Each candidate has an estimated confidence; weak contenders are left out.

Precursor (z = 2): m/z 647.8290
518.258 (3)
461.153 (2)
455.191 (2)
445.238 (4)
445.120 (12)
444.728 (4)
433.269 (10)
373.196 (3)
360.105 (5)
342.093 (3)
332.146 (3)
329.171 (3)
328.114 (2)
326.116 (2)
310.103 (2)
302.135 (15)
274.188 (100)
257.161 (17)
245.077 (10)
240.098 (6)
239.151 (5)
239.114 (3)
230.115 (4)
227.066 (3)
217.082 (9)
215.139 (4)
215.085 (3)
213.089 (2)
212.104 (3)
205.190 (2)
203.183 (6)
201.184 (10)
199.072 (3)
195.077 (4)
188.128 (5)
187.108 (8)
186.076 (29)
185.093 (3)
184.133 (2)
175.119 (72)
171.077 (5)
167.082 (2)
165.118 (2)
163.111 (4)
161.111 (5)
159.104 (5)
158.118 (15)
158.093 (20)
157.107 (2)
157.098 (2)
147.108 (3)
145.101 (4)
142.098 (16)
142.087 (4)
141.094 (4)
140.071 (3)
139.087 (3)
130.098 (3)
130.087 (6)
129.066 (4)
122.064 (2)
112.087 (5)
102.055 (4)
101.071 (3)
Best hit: (itraq8)-QQTDEDVR
How sure: 0.99
Calculated mass: 1293.6468 Da
Cleavages seen: 4 of 7
Peak annotations: 175.119 [y(1)], 274.188 [y(2)], 518.258 [y(4)], 433.269 [b(1)], 157.107 [y(1)-18], 158.093 [y(1)-17], 257.161 [y(2)-17], 199.072 [internal TD-18], 212.104 [internal QT-18], 217.082 [internal TD], 227.066 [internal DE-18], 230.115 [internal QT], 245.077 [internal DE], 342.093 [internal DED-18], 360.105 [internal DED], 461.153 [internal TDED], 101.071 [immonium Q], 102.055 [immonium E], 112.087 [immonium R-17]

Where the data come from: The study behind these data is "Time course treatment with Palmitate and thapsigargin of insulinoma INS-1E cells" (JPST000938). The sample derives from Rattus rattus. Recorded for this sample: material: INS-1E insulinoma cells; strain: INS-1E. The sample was digested using trypsin. Instrument: LTQ Orbitrap Velos, HCD.